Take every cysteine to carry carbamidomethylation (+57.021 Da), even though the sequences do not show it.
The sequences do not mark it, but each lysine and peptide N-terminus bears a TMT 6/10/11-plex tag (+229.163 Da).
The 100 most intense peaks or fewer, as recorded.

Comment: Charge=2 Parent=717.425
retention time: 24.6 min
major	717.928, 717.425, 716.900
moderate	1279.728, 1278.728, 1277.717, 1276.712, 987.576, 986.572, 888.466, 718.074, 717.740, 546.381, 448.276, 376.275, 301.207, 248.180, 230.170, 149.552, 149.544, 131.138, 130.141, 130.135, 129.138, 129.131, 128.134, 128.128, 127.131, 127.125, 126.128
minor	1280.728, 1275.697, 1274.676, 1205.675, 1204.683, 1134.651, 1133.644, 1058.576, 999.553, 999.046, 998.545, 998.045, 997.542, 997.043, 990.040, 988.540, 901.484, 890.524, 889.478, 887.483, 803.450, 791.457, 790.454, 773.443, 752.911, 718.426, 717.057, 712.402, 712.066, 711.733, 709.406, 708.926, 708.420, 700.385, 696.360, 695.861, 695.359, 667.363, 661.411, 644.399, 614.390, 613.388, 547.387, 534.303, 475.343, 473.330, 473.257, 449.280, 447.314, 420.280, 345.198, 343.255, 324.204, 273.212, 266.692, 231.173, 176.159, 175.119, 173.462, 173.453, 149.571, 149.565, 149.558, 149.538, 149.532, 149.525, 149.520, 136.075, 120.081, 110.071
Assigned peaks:
376.28 → y1
447.31 → y2
546.38 → y3
661.41 → y4
790.45 → y5
986.57 → y7
1133.64 → y8
301.21 → b1
448.28 → b2
644.40 → b4
773.44 → b5
888.47 → b6
1058.58 → b8
273.21 → a1
420.28 → a2
708.42 → p-H2O^2+
717.43 → p^2+
120.08 → imm(F)
230.17 → whole tag
126.13 → reporter
127.13 → reporter
127.13 → reporter
128.13 → reporter
128.13 → reporter
129.13 → reporter
129.14 → reporter
130.14 → reporter
130.14 → reporter
131.14 → reporter
231.17 → whole tag 13C
449.28 → b2 13C
547.39 → y3 13C
708.93 → p-H2O^2+ 13C
717.93 → p^2+ 13C
718.43 → p^2+ 13C2
791.46 → y5 13C
987.58 → y7 13C
1134.65 → y8 13C
Peptide candidates:
#1 AFPVEDVAK | 99%
Modifications: only the fixed ones | Elemental formula: C61[13C]8H110N12[15N]2O18 | Calculated mass: 1432.8332 Da | Bond coverage: 7 of 8 | Source protein: Isoform 3 of Calcium-binding tyrosine phosphorylation-regulated protein (CABYR, O75952-3) | Protein's organism: Homo sapiens | Neutral mass: 1432.835 Da | Termini: one end was not made by the enzyme

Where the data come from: Species: Homo sapiens. Protein digestion was performed with trypsin. The fragmentation method was HCD, and the measurements were made on Orbitrap Fusion.